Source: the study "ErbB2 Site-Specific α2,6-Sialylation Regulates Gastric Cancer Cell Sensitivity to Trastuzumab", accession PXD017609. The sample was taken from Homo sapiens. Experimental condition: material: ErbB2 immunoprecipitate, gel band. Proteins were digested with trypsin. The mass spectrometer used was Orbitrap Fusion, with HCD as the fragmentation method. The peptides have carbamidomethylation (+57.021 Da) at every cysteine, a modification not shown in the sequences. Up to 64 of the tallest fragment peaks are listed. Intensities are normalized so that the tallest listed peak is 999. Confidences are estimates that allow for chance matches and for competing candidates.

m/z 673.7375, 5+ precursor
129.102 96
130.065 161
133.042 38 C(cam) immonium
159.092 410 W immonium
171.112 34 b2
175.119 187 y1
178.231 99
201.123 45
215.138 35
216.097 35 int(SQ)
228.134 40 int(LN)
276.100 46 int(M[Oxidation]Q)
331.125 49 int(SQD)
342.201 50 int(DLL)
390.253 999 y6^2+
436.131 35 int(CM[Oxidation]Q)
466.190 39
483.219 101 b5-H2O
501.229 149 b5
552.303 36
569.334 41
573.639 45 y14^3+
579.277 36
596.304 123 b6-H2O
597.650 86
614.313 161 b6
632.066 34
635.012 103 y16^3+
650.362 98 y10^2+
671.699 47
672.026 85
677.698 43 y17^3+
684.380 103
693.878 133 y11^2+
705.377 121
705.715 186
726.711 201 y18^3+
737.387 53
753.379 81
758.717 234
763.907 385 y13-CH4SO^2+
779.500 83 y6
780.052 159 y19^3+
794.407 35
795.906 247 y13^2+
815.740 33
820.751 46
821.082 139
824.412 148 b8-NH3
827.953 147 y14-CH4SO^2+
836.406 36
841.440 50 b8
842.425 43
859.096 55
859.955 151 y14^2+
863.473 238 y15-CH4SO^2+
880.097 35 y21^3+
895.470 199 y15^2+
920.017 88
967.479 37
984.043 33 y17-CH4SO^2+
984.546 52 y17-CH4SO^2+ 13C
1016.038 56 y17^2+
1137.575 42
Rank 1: LGSQDLLNWCM[Oxidation]QIAKGM[Oxidation]SYLEDVRLVHR
Confidence: 0.98
PTMs: oxidation on M11 and oxidation on M17
Explained intensity: 70%
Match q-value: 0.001
Residues the ladder does not order: L1-G2, S3-D5, G16-M17, Y19-D22, V23-H27